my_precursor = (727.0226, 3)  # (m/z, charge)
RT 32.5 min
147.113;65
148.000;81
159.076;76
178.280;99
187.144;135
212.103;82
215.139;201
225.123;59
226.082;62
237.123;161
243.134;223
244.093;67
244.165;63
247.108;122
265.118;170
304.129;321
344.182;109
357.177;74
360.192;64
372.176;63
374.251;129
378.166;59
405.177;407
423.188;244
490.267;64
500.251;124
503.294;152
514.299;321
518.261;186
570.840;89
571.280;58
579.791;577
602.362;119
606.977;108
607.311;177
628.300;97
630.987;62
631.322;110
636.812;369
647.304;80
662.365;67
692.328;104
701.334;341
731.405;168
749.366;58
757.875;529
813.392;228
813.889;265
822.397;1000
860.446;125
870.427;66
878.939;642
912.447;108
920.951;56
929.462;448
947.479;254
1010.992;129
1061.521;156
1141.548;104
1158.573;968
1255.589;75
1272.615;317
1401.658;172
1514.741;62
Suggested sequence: GTYTIELENPNSEEVEARK [almost certain]
Chemical formula: C92H147N25O36
Calculated mass: 2178.0441 Da
Precursor error: +0.9 ppm
Intensity explained: 87%
Bond coverage: 16 of 18
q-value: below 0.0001
Assignments:
- y14^2, 822.397
- y10, 1158.573
- y15^2, 878.939
- y10^2, 579.791
- y13^2, 757.875
- y16^2, 929.462
- b4-H2O, 405.177
- y11^2, 636.812
- y12^2, 701.334
- b3-H2O, 304.129
- y11, 1272.615
- y14-NH3^2, 813.889
- y8, 947.479
- b4, 423.188
- y14-H2O^2, 813.392
- internal-IE, 243.134
- internal-TI, 215.139
- b5-H2O, 518.261
- y12, 1401.658
- internal-TY, 265.118
- y6, 731.405
- internal-TY-CO, 237.123
- y9, 1061.521
- y4, 503.294
- internal-TI-CO, 187.144
- y17^2, 1010.992
- y3, 374.251
- y7, 860.446
- internal-TY-H2O, 247.108
- y5, 602.362
- internal-TIE, 344.182
- y10-NH3, 1141.548
- y12-H2O^2, 692.328
- y11-NH3^2, 628.300
- internal-NP, 212.103
- b6-H2O, 647.304
- b2, 159.076
- y11-NH3, 1255.589
- internal-LEN, 357.177
- internal-EN, 244.093
- y15-NH3^2, 870.427
- y1, 147.113
- internal-ELE, 372.176
- internal-EN-H2O, 226.082
- y13, 1514.741
- internal-IE-H2O, 225.123
- y13-NH3^2, 749.366
- y10-NH3^2, 571.280
- y16-NH3^2, 920.951

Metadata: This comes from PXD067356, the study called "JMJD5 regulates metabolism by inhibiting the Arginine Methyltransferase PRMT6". Species in the dataset: Homo sapiens and Mus musculus. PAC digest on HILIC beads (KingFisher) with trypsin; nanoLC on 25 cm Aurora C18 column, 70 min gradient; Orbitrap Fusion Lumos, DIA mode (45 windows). The sample: genotype: JMJD5 catalytically dead mutant. Enzyme: trypsin. Acquisition: HCD on Orbitrap Fusion Lumos.